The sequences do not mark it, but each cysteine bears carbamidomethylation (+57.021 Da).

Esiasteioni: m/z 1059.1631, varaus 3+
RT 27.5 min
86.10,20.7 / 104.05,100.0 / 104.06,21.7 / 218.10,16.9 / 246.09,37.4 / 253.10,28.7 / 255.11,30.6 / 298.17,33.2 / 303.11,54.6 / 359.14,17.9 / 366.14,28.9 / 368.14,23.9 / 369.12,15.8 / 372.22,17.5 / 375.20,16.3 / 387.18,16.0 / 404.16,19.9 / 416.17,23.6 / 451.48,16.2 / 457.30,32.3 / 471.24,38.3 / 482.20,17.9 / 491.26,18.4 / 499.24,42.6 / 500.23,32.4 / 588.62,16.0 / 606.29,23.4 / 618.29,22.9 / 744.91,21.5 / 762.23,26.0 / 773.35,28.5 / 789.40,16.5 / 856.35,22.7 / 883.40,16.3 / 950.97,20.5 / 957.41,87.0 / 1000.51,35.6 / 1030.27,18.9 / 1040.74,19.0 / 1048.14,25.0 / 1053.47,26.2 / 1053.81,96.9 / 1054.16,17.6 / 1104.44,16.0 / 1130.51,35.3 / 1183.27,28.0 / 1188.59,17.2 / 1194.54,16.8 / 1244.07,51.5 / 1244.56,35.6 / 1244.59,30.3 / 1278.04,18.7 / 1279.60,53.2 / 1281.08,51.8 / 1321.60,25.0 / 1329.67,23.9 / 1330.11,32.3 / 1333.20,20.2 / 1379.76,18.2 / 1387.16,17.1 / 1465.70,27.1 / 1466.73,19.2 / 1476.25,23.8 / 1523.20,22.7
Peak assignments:
* 491.26 = y4
* 606.29 = y5
* 856.35 = y15++
* 1194.54 = y21++
* 1244.07 = y22++
* 1279.60 = y23++
* 1330.11 = y24++
* 1465.70 = y27++
* 246.09 = b2
* 303.11 = b3
* 404.16 = b4
* 618.29 = b6
* 1321.60 = y24-NH3++
* 499.24 = b5-H2O
* 218.10 = a2
* 1053.47 = prec-NH3+++
* 86.10 = Imm-L/I
* 104.05 = Imm-M
Candidate sequences: {"MNGTLTAVESFLTVHSGPEGMCIHDGTWK": "90%"}
Modifications: only the fixed ones
Elemental formula: C137H211N37O44S3
Calculated mass: 3174.4573 Da
Precursor mass error: +3.2 ppm
Observed mass: 3174.467 Da
Order taken from the database: M1-N2, E9-V14, H15-H24, G26-K29

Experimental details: Species: Equus caballus. Recorded for this sample: material: spermatozoa; method: reversed-phase UHPLC, positive ESI, Q-TOF, auto MS/MS, label-free. Digestion enzyme: trypsin. The data were collected using CID fragmentation.